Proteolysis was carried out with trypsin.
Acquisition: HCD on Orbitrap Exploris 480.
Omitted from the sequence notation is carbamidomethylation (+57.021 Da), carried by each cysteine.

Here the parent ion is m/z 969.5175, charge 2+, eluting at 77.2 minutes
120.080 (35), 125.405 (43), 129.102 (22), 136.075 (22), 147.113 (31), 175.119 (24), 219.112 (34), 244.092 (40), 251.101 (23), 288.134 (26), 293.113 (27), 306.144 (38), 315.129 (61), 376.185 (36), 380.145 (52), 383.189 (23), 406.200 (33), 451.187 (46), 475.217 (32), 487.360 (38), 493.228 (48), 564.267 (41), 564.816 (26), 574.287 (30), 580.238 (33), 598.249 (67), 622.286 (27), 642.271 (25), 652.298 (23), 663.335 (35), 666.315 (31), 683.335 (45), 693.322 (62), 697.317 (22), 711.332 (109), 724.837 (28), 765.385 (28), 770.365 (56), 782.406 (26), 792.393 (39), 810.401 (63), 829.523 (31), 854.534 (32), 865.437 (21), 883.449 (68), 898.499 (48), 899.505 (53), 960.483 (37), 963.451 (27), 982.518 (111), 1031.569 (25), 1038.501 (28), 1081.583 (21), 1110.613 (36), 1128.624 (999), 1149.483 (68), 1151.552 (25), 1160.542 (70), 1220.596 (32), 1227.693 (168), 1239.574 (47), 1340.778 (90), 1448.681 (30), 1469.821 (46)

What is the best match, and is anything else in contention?
* FASYELVPSDVQDKLVK [99%]

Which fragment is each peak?
120.080 = imm F, 129.102 = y1-H2O, 136.075 = imm Y, 147.113 = y1, 219.112 = b2, 244.092 = QD internal, 251.101 = SY internal, 288.134 = b3-H2O, 293.113 = YE internal, 306.144 = b3, 380.145 = SYE internal, 487.360 = y4, 493.228 = SYEL internal, 564.816 = y10²⁺, 580.238 = b5-H2O, 598.249 = b5, 642.271 = PSDVQD internal, 683.335 = a6, 693.322 = b6-H2O, 711.332 = b6, 782.406 = a7, 792.393 = b7-H2O, 810.401 = b7, 1031.569 = y9, 1110.613 = y10-H2O, 1128.624 = y10, 1227.693 = y11, 1340.778 = y12, 1469.821 = y13